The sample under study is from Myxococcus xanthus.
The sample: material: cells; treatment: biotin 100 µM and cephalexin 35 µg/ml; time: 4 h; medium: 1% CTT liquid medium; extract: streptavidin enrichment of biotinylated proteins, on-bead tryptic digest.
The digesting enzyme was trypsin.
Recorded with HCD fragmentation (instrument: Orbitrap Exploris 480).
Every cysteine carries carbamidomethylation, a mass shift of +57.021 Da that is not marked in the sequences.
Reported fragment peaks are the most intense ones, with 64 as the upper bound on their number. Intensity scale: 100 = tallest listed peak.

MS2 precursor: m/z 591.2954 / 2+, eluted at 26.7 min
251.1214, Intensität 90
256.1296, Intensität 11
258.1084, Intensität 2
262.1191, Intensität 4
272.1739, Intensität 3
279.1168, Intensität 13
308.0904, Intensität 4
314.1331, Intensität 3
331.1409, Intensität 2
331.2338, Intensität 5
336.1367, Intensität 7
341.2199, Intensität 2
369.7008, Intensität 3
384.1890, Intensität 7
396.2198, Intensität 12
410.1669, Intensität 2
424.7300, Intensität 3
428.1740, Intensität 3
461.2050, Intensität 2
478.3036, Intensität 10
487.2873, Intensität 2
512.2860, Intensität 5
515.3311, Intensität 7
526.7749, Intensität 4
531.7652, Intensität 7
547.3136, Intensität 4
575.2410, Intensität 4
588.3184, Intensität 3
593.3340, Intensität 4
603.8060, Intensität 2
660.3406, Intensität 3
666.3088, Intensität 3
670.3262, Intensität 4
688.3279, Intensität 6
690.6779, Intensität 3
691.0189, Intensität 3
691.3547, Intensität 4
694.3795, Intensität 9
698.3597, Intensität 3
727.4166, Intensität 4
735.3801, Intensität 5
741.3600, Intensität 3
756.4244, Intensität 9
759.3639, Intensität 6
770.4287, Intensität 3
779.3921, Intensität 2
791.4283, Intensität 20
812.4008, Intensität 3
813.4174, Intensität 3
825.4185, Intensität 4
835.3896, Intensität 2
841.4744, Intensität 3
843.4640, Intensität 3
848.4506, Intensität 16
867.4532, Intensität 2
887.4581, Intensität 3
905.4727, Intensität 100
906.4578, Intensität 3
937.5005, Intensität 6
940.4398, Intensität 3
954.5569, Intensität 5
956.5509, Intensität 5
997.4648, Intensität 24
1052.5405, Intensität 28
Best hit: ALGDMFGTLEK, 90%
Theoretical neutral mass: 1180.5798 Da
Precursor error: -3.0 ppm
Intensity explained: 8%
Bond coverage: 5 of 10
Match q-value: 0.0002
Measured neutral mass: 1180.576 Da
Annotation: 547.3136 y5, 694.3795 y6, 825.4185 y7, 940.4398 y8, 997.4648 y9
Probably co-isolated: MFGGPTDFLAK, charge 2, m/z 592.29; its peaks: 279.1168 b2, 331.2338 y3, 336.1367 b3, 478.3036 y4, 593.3340 y5, 791.4283 y7, 848.4506 y8, 905.4727 y9, 1052.5405 y10